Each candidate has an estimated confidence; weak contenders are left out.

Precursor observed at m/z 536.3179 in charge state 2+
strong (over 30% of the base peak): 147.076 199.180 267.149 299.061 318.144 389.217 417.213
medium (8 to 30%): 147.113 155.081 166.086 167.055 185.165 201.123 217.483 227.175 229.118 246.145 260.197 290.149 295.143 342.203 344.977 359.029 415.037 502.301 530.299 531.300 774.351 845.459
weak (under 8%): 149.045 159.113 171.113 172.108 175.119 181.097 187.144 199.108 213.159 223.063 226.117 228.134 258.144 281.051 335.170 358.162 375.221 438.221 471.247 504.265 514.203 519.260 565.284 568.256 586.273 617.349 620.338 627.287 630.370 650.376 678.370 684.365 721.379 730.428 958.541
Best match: LLDLIEDLK
ID confidence: probable
Mods: none; Chemical formula: C49H86N10O16; Precursor mass error: -1.0 ppm; Matched intensity: 15%; Cleavages seen: 8 of 8
Peak assignments: {"147.113": "y1", "199.180": "a2", "227.175": "b2", "260.197": "y2", "342.203": "b3", "375.221": "y3", "504.265": "y4", "617.349": "y5", "730.428": "y6", "845.459": "y7", "958.541": "y8"}

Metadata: The sample was obtained from Homo sapiens. Sample conditions: material: cells; extract: streptavidin pull-down of biotinylated proteins. The digest was prepared with trypsin. Which instrument? Q Exactive HF. Fragment peaks have been charge-reduced to 1+ wherever their charge could be determined.